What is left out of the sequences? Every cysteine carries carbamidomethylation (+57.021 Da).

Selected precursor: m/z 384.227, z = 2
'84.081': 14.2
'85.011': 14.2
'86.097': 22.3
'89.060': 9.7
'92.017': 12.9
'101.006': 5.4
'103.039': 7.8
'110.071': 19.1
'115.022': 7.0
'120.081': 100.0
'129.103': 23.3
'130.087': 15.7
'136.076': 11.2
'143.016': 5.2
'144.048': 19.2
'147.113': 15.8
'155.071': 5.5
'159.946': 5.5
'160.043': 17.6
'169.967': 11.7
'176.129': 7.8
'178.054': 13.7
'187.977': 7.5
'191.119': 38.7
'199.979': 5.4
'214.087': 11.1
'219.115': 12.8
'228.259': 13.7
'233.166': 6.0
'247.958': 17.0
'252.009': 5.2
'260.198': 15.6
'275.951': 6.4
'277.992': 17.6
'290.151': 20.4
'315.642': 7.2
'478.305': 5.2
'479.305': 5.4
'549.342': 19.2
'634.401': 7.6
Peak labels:
147.113: y1 +K
260.198: y2 +L
478.305: y4 +AF
549.342: y5 +A
219.115: b2 +AF
290.151: b3 +A
129.103: y1-H2O
130.087: y1-NH3
191.119: a2
84.081: K-NH3 immonium
86.097: L/I immonium
120.081: F immonium
Proposed peptide: AFAAFLK
Probability correct: 90%
Modified residues: none
Explained intensity: 52%
Backbone bonds with an ion: 4 of 6

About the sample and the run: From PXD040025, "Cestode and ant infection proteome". Species sampled: Temnothorax nylanderi. The protease used was trypsin. Data were collected with HCD fragmentation on Q Exactive HF.